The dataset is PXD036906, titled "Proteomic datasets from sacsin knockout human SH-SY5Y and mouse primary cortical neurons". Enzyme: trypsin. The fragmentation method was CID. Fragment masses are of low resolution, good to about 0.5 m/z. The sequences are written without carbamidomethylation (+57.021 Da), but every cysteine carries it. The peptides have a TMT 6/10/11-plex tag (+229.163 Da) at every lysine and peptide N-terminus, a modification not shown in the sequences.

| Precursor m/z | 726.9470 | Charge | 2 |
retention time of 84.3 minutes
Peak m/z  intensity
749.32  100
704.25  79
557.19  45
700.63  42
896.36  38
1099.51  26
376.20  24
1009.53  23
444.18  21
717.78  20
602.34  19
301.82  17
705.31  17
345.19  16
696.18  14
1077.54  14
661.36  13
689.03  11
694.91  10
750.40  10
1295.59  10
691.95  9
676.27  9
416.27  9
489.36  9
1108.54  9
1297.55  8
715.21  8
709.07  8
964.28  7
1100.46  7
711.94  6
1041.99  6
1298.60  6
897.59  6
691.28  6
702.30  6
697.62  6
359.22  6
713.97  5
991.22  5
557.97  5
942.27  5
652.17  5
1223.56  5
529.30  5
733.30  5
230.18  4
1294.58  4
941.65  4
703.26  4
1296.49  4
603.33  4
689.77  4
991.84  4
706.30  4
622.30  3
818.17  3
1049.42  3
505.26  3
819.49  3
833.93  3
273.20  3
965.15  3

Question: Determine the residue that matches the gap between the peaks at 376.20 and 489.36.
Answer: The interval measures 113.16 and matches leucine or isoleucine (L/I), residue mass 113.08.

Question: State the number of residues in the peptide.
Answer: A total of 8 residues.

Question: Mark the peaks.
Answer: 345.19 b1+ | 359.22 y1-NH3+ | 376.20 y1+ | 416.27 a2+ | 444.18 b2+ | 489.36 y2+ | 505.26 y6++ | 529.30 a3+ | 557.19 b3+ | 652.17 y3+ | 676.27 a4+ | 704.25 b4+ | 705.31 b4+ M+1 | 717.78 precursor-H2O++ | 749.32 y4+ | 750.40 y4+ M+1 | 896.36 y5+ | 964.28 b6+ | 965.15 b6+ M+1 | 1009.53 y6+ | 1077.54 b7+ | 1108.54 y7+

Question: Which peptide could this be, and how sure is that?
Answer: DVLFPYIK (0.99)

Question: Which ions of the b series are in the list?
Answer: b1, b2, b3, b4, b6 and b7.

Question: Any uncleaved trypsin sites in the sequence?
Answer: No site was missed.

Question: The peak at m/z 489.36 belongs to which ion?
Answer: m/z 489.36 is labelled y2+, which refers to the last 2 residues (IK), charge 1+.

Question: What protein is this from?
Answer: Enolase-phosphatase E1 (Enoph1, Q8BGB7), residues 29 to 36.